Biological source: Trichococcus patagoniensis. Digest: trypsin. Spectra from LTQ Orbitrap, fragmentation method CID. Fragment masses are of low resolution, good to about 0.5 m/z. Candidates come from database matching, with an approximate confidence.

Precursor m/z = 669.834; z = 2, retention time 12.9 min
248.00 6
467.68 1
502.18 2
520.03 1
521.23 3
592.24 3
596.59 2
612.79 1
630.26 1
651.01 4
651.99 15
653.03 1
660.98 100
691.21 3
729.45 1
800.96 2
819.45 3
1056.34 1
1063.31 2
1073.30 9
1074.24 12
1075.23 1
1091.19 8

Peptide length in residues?
Peptide length = 12 residues.

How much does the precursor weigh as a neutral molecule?
Take the m/z, subtract 1.00728, multiply what remains by 2, and you get 1337.653 Da.

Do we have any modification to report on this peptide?
Modifications to report: none.

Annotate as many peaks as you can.
521.23 y5, 592.24 y6 +A, 691.21 y7 +V, 819.45 y8 +K, 520.03 b4, 1091.19 b10, 1073.30 b10-H2O, 1074.24 b10-NH3, 660.98 prec-H2O(2+), 1075.23 b10-NH3 13C

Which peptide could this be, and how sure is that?
QFEDKVAGTDTK
Reliability: almost certain
Lower-ranked matches: none close

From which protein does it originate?
PTS system cellobiose-specific IIB component (C8U37_12055, A0A2T5IDC5), residues 68 to 79; the same sequence is also encoded elsewhere (other genes: 1).

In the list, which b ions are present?
b4 and b10.

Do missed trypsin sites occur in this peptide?
Total missed: 1 (after K5).